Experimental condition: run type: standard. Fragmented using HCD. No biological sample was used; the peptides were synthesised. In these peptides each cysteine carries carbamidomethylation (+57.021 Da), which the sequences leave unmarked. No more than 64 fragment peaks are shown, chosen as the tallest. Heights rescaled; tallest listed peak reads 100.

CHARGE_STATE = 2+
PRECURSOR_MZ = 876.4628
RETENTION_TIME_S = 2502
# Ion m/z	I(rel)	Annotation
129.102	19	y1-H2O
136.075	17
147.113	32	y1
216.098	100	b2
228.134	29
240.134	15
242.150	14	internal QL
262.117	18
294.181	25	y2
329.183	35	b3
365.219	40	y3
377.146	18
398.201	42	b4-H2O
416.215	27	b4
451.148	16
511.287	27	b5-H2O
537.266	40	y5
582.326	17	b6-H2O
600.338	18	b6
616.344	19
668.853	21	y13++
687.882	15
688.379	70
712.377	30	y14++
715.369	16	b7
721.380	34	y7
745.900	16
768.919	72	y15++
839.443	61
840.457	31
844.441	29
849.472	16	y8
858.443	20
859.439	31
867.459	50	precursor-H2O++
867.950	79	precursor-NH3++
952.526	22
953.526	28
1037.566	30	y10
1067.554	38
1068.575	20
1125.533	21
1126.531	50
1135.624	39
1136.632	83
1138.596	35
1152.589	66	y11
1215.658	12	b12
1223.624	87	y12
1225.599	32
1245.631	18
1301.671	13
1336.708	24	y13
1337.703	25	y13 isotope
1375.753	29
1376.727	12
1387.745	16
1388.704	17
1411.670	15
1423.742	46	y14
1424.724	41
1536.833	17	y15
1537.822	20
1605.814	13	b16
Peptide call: SQLSLADSTKALGDAFK (firm, 99%)
PTMs: none; Theoretical neutral mass: 1750.9101 Da; Error: +0.5 ppm; Explained intensity: 53%; Cleavages seen: 12 of 16; Residues the ladder does not order: S1-Q2, S8-T9, A11-L12, G13-D14